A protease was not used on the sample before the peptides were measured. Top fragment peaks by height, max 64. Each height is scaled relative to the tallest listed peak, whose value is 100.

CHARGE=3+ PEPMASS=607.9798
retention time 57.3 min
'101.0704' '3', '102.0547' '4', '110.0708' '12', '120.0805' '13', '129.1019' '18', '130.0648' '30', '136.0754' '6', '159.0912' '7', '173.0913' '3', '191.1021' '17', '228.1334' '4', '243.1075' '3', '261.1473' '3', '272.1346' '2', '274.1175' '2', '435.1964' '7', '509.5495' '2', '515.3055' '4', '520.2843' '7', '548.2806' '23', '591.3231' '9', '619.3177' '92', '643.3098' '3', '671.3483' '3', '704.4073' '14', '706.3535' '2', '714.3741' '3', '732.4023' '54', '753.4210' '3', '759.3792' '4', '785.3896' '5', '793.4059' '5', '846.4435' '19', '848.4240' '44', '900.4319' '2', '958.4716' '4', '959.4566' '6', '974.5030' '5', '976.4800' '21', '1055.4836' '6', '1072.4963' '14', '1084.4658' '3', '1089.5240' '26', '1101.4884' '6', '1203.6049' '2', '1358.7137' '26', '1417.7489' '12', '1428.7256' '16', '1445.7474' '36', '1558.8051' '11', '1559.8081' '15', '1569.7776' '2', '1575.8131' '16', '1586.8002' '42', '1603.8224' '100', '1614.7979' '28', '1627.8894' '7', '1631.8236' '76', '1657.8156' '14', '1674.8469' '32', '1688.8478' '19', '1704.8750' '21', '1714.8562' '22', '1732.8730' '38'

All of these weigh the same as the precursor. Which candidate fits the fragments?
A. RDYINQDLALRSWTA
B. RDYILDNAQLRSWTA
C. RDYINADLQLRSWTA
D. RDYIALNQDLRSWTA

Answer: D
For the b and y ions, the match counts are 9 for A, 9 for B, 9 for C and 16 for D.

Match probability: 99%
Assignments:
* 101.0704 = immonium Q
* 136.0754 = immonium Y
* 159.0912 = immonium W
* 173.0913 = y2-H2O
* 191.1021 = y2
* 228.1334 = internal LN
* 243.1075 = internal NQ
* 272.1346 = b2
* 274.1175 = internal SW
* 435.1964 = b3
* 520.2843 = a4
* 548.2806 = b4
* 591.3231 = a5
* 619.3177 = b5
* 671.3483 = b11-NH3++
* 704.4073 = a6
* 714.3741 = b12-H2O++
* 732.4023 = b6
* 846.4435 = b7
* 848.4240 = y7
* 958.4716 = y8-H2O
* 959.4566 = y8-NH3
* 974.5030 = b8
* 976.4800 = y8
* 1072.4963 = b9-NH3
* 1089.5240 = b9
* 1203.6049 = y10
* 1358.7137 = b11
* 1417.7489 = a12
* 1428.7256 = b12-NH3
* 1445.7474 = b12
* 1603.8224 = a13
* 1614.7979 = b13-NH3
* 1631.8236 = b13
* 1704.8750 = a14
* 1714.8562 = b14-H2O
* 1732.8730 = b14